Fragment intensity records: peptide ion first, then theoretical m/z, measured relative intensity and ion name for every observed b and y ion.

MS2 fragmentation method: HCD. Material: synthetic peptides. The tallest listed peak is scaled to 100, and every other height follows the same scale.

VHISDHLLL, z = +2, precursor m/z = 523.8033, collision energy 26
132.102 [5] "y1", 237.135 [57] "b2", 245.186 [22] "y2", 345.172 [32] "b6++", 350.219 [15] "b3", 401.714 [100] "b7++"
437.251 [3] "b4", 458.256 [100] "b8++", 474.269 [36] "y8++", 495.329 [3] "y4", 689.337 [25] "b6", 697.388 [18] "y6"
802.421 [28] "b7", 810.472 [43] "y7"

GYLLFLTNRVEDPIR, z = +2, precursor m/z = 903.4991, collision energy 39
175.119 [38] "y1", 221.092 [17] "b2", 288.203 [2] "y2", 334.176 [26] "b3", 385.256 [100] "y3", 447.260 [5] "b4"
500.283 [3] "y4", 550.296 [1] "y9++", 589.340 [1] "b10++", 594.329 [3] "b5", 629.325 [1] "y5", 707.413 [1] "b6"
711.375 [1] "b12++", 728.394 [2] "y6", 808.460 [1] "b7", 998.538 [1] "y8", 1078.604 [2] "b9", 1177.673 [1] "b10"
1212.670 [1] "y10", 1306.715 [4] "b11", 1421.742 [24] "b12"

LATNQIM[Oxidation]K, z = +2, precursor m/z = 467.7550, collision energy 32
147.113 [23] "y1", 185.128 [67] "b2", 286.176 [7] "b3", 294.148 [51] "y2", 375.694 [10] "y6++", 407.232 [31] "y3"
528.278 [8] "b5", 535.291 [17] "y4", 649.334 [42] "y5", 750.381 [100] "y6", 821.419 [63] "y7"

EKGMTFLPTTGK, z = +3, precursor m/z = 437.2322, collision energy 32
147.113 [28] "y1", 204.134 [18] "y2", 252.145 [31] "y5++", 258.145 [8] "b2", 305.182 [34] "y3", 308.687 [1] "y6++"
315.166 [2] "b3", 406.230 [27] "y4", 446.207 [1] "b4", 503.282 [100] "y5", 547.254 [3] "b5", 616.366 [10] "y6"
694.323 [14] "b6"

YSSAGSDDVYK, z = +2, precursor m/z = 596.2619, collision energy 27
147.113 [23] "y1", 251.103 [53] "b2", 310.176 [11] "y2", 409.172 [8] "b4", 514.730 [16] "y10++", 726.330 [21] "y6"
783.352 [82] "y7", 854.389 [41] "y8", 941.421 [100] "y9", 1028.453 [62] "y10"

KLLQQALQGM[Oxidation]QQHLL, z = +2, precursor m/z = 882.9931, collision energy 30
242.186 [14] "b2", 245.186 [6] "y2", 355.270 [31] "b3", 382.245 [68] "y3", 483.329 [16] "b4", 490.798 [3] "b9++"
510.303 [10] "y4", 564.316 [4] "b10++", 611.388 [21] "b5", 628.345 [7] "b11++", 638.362 [9] "y5", 682.425 [28] "b6"
692.374 [7] "b12++", 705.862 [5] "y12++", 760.904 [100] "b13++", 762.404 [8] "y13++", 795.509 [39] "b7", 817.446 [66] "b14++"
842.419 [53] "y7", 923.567 [36] "b8", 970.477 [18] "y8", 980.589 [6] "b9", 1083.562 [25] "y9", 1127.624 [9] "b10"
1154.599 [27] "y10", 1255.683 [8] "b11", 1282.657 [13] "y11", 1383.741 [15] "b12", 1410.716 [5] "y12"

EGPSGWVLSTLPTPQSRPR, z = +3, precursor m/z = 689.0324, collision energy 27
175.119 [3] "y1", 187.071 [1] "b2", 272.172 [2] "y2", 370.712 [2] "y6++", 469.762 [16] "y8++", 526.304 [5] "y9++"
576.828 [13] "y10++", 614.257 [2] "b6", 620.344 [47] "y11++", 676.886 [97] "y12++", 713.325 [2] "b7", 726.420 [100] "y13++"
740.416 [2] "y6", 819.460 [42] "y14++", 847.970 [49] "y15++", 891.487 [25] "y16++", 938.517 [4] "y8", 940.013 [8] "y17++"
968.524 [3] "y18++"